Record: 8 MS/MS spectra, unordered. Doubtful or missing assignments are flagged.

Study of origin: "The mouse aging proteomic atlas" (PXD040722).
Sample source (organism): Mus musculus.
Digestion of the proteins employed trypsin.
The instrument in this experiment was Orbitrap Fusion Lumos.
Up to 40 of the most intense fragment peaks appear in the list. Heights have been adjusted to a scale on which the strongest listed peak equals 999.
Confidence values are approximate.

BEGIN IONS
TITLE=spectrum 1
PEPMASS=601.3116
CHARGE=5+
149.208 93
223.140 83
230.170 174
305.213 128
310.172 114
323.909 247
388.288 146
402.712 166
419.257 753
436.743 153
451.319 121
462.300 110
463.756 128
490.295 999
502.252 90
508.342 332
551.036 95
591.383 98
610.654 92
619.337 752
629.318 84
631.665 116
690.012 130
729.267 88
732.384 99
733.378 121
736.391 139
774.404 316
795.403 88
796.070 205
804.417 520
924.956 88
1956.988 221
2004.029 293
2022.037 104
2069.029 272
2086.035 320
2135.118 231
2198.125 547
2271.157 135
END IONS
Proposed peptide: (+304.21)-NAENAIEALK(+304.21)EYEPEM(+15.99)GK(+304.21) with a calcium ion in place of two protons (+37.947 Da) (unlocalised)
Assignment confidence: 0.75
Alternatives: (+304.21)-NAENAIEALK(+304.21)EYEP(+15.99)EMGK(+304.21) with a calcium ion in place of two protons (+37.947 Da) (unlocalised) 0.15
Too few site-determining ions to place the modification firmly.
Observed mass: 3001.522 Da
Explained peaks, taking the likeliest candidate:
490.295,b2
419.257,b1
619.337,b3
804.417,b5
508.342,y2
2086.035,y12
2135.118,y13-CH4SO
1956.988,y11
305.213,cleaved tag
451.319,y1
733.378,b4
462.300,a2
2022.037,y12-CH4SO
795.403,y15(3+)
629.318,y10(3+)

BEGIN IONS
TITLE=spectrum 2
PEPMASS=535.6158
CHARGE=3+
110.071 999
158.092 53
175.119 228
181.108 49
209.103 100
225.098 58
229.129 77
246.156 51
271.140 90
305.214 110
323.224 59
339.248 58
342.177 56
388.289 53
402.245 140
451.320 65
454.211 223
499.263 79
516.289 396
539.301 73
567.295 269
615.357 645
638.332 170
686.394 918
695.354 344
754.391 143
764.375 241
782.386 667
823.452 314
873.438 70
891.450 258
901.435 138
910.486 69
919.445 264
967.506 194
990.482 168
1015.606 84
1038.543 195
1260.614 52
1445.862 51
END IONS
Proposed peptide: [+304.2071]-C[+45.9877]IAGSHAVNGVAR
Assignment confidence: 0.90
Observed mass: 1603.826 Da
Explained peaks:
110.071,immonium H
686.394,y7
782.386,b5
615.357,y6
516.289,y5
695.354,b4
823.452,y8
567.295,b2
919.445,b6
891.450,a6
764.375,b5-H2O
175.119,y1
454.211,b1
1038.543,y11
967.506,y10
638.332,b3
990.482,b7
754.391,a5
402.245,y4
901.435,b6-H2O
305.214,cleaved tag
209.103,int. HA
271.140,int. VNG
499.263,y5-NH3
229.129,y2-NH3
539.301,a2
910.486,y9
225.098,int. SH
342.177,int. AVNG
158.092,y1-NH3
1260.614,b10
246.156,y2
181.108,int. HA-CO

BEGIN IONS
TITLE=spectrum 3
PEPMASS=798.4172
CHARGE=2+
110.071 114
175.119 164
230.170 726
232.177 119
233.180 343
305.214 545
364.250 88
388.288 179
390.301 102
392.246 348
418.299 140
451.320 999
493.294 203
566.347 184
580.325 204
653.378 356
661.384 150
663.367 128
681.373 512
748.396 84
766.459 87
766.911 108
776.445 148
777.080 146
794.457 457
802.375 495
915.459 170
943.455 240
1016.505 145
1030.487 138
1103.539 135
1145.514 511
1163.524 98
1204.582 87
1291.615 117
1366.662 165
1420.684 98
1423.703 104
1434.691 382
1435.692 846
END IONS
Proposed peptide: [+304.2071]-STSTIC[+45.9877]SDK[+304.2071]
Assignment confidence: 0.90
Observed mass: 1594.820 Da
Explained peaks:
451.320,y1
305.214,cleaved tag
681.373,b4
1145.514,b8
802.375,y4
794.457,b5
653.378,y3
392.246,b1
943.455,b6
580.325,b3
493.294,b2
566.347,y2
915.459,y5
776.445,b5-H2O
1016.505,y6
1030.487,b7
1103.539,y7
663.367,b4-H2O
364.250,a1
766.459,a5
1204.582,y8

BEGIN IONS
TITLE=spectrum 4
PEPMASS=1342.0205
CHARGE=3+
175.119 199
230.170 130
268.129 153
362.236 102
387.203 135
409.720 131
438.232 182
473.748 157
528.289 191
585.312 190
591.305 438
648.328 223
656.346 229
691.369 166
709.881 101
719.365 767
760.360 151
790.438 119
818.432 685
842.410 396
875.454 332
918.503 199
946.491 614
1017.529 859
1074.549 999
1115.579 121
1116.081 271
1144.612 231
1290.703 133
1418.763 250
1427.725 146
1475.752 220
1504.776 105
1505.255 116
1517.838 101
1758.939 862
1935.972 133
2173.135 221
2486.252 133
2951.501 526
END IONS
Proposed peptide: unassigned
Observed mass: 4023.040 Da

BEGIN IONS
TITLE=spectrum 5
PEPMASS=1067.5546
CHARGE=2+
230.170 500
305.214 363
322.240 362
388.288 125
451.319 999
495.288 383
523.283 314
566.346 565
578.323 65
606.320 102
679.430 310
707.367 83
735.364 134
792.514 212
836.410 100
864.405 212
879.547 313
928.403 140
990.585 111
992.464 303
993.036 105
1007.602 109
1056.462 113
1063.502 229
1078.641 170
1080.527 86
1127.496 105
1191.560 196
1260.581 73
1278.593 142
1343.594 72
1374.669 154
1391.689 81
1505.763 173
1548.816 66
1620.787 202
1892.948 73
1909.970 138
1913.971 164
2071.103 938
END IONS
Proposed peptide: (+304.21)-W(+31.99)M(+15.99)EEQAQSLIDK(+304.21)
Assignment confidence: 0.90
Modifications: a TMTpro tag on the N-terminus, dioxidation on W1, oxidation on M2 and a TMTpro tag on K12
Formula: C80[13C]14H150N18[15N]4O31S
Matched intensity: 61%
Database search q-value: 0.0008
Observed mass: 2133.095 Da
Explained peaks:
451.319,y1
566.346,y2
495.288,a1
305.214,cleaved tag
523.283,b1
879.547,y5
679.430,y3
992.464,b5-CH4SO
1063.502,b6-CH4SO
864.405,b4-CH4SO
792.514,y4
1191.560,b7-CH4SO
1078.641,y7
1278.593,b8-CH4SO
928.403,b4
735.364,b3-CH4SO
1056.462,b5
990.585,y6-NH3
1007.602,y6
1127.496,b6
606.320,b2-CH4SO

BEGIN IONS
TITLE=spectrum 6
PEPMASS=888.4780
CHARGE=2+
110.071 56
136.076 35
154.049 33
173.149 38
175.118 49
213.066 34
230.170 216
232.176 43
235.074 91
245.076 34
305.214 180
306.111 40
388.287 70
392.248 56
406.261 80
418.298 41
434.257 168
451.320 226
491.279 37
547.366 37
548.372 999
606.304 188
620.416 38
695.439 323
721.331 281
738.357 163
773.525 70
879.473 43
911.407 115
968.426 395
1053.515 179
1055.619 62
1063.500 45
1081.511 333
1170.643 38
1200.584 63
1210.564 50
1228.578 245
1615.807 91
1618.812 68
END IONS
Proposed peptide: (+304.21)-EGDDW(+3.99)GIFPK(+304.21)
Assignment confidence: 0.90
Modifications: a TMTpro tag on the N-terminus, oxidation to kynurenine on W5 and a TMTpro tag on K10
Formula: C69[13C]14H124N14[15N]4O24
Matched intensity: 76%
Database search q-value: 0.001
Observed mass: 1774.941 Da
Explained peaks:
548.372,y2
968.426,b6
1081.511,b7
695.439,y3
721.331,b4
1228.578,b8
451.320,y1
606.304,b3
305.214,cleaved tag
1053.515,a7
434.257,b1
911.407,b5
406.261,a1
1200.584,a8
1055.619,y6
1210.564,b8-H2O
1063.500,b7-H2O
879.473,precursor-H2O(2+)
1170.643,y7
491.279,b2

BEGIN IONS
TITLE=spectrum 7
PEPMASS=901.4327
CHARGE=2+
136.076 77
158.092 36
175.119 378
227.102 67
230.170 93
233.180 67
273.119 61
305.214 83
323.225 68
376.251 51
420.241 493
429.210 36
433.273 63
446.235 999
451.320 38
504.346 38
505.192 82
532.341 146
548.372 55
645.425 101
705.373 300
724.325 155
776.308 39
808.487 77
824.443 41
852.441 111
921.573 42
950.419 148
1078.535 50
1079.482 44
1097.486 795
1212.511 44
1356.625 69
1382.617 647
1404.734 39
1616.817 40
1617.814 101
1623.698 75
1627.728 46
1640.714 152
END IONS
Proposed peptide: (+304.21)-DGLDFPEYDGVDR
Assignment confidence: 0.99
Modifications: a TMTpro tag on the N-terminus
Formula: C73[13C]7H117N17[15N]2O28
Matched intensity: 79%
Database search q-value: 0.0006
Observed mass: 1800.851 Da
Explained peaks:
446.235,y4
1097.486,y9
1382.617,y12
420.241,b1
175.119,y1
705.373,b4
724.325,y6
950.419,y8
852.441,b5
305.214,cleaved tag
505.192,int. PEYD
136.076,immonium Y
1356.625,b9
227.102,int. PE
273.119,y2-NH3
1078.535,b7
1627.728,b12
1212.511,y10
1079.482,y9-H2O
824.443,a5
429.210,y4-NH3
158.092,y1-NH3

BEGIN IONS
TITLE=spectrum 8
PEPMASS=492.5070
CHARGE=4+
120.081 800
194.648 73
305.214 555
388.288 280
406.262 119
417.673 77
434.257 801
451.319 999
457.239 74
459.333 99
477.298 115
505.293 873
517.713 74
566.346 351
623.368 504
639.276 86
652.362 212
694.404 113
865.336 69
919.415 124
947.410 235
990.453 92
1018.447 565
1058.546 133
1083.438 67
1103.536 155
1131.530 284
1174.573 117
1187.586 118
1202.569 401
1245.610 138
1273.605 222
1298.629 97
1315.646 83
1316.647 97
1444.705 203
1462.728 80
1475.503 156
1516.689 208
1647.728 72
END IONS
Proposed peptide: (+304.21)-EAFQEALAAAGDK(+304.21) + a calcium ion in place of two protons (+37.947 Da) (site open)
Assignment confidence: 0.90
Observed mass: 1965.999 Da
Explained peaks:
451.319,y1
505.293,b2
434.257,b1
120.081,immonium F
1018.447,b6
305.214,cleaved tag
623.368,y3
1202.569,b8
566.346,y2
1131.530,b7
947.410,b5
1273.605,b9
652.362,b3
1516.689,b12
1444.705,y11-H2O
1103.536,a7
1245.610,a9
919.415,a5
406.262,a1
1187.586,y9
1174.573,a8
477.298,a2
694.404,y4
1298.629,y10-NH3
1316.647,y10+i
990.453,a6
1315.646,y10
1462.728,y11